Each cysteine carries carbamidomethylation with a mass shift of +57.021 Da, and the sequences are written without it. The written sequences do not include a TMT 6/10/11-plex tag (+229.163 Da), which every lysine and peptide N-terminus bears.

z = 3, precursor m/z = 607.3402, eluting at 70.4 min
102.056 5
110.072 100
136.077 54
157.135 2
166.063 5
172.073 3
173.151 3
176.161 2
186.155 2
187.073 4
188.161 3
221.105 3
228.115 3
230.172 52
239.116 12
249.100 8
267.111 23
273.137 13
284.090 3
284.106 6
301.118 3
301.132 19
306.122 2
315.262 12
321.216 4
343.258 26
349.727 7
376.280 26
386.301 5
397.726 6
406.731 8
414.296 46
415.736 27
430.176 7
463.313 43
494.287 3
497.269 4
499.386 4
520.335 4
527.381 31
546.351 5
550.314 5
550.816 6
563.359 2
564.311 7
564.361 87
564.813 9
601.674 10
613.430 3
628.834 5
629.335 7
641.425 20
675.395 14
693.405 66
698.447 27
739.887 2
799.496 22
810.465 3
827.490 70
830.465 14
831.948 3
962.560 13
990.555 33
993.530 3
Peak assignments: 102.056 imm(E), 110.072 imm(H), 136.077 imm(Y), 172.073 int(NG), 187.073 int(GE), 230.172 whole tag, 239.116 int(HE-CO), 249.100 int(HE-H2O), 267.111 int(HE), 273.137 int(YH-CO), 301.118 int(NGE), 301.132 int(YH), 315.262 a1+, 343.258 b1+, 376.280 y1+, 386.301 a2+, 406.731 y5-H2O++, 414.296 b2+, 415.736 y5++, 430.176 int(EYH), 463.313 y2+, 497.269 y6++, 499.386 a3+, 527.381 b3+, 546.351 y3-H2O+, 564.311 b8++, 564.361 y3+, 564.813 b8++ iso1, 601.674 parent-NH3+++, 613.430 a4+, 628.834 b9++, 629.335 b9++ iso1, 641.425 b4+, 675.395 y4-H2O+, 693.405 y4+, 698.447 b5+, 799.496 a6+, 810.465 b6-NH3+, 827.490 b6+, 830.465 y5+, 962.560 a7+, 990.555 b7+, 993.530 y6+
Possible peptides:
1. LALNGEYHETSK [0.99]
Precursor error: +5.8 ppm; Intensity explained: 92%; Bond coverage: 11 of 11; Taxon: Desulfitobacterium hafniense; Precursor neutral mass: 1818.999 Da

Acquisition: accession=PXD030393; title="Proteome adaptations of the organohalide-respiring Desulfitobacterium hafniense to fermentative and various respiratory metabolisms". The sample comes from Desulfitobacterium hafniense DCB-2. Enzyme used for proteolysis: trypsin. Fragmentation by HCD; spectra measured on Orbitrap Fusion Lumos.